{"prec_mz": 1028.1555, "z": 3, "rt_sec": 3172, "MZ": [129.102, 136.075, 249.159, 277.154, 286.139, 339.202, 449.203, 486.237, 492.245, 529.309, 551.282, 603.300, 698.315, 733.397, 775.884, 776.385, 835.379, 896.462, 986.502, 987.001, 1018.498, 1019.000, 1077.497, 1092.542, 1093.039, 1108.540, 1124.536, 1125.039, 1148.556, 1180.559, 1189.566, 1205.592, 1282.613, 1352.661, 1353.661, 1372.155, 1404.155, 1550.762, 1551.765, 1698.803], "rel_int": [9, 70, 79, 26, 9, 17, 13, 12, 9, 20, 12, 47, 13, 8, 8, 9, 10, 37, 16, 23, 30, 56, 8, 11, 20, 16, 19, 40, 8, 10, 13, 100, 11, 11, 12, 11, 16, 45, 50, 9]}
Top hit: YLGDASVEPDPLQM(+15.99)PTFPPDYGFPERK (confidence 90%)
Modifications: oxidation on M14 | Calculated monoisotopic mass: 3081.4430 Da | Error: +0.5 ppm | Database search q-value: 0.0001 | Protein's organism: Homo sapiens | Order not shown by the fragments: Y1-L2, G3-D4, A5-E8, P9-D10, P11-M14, P15-T16, P19-D20, G22-F23, P24-K27
Interpreted peaks: y1-H2O = 129.102 | immonium Y = 136.075 | a2 = 249.159 | b2 = 277.154 | internal LGD = 286.139 | internal PLQ = 339.202 | b4 = 449.203 | internal PLQM(+15.99) = 486.237 | y4 = 529.309 | internal PDPLQ = 551.282 | y10 2+ = 603.300 | internal PDPLQM(+15.99) = 698.315 | y6 = 733.397 | y13 2+ = 775.884 | y13 2+ M+1 = 776.385 | b8 = 835.379 | y7 = 896.462 | y17-CH4SO 2+ = 986.502 | y17-CH4SO 2+ M+1 = 987.001 | y17 2+ = 1018.498 | y17 2+ M+1 = 1019.000 | y19-CH4SO 2+ = 1092.542 | y19-CH4SO 2+ M+1 = 1093.039 | y9 = 1108.540 | y19 2+ = 1124.536 | y19 2+ M+1 = 1125.039 | y10 = 1205.592 | y11 = 1352.661 | y11 M+1 = 1353.661 | y13 = 1550.762 | y13 M+1 = 1551.765

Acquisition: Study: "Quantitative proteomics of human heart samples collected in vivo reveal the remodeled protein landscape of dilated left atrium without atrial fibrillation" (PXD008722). Biological source: Homo sapiens. The sample was digested using trypsin. Acquisition details: instrument Q Exactive, fragmentation HCD.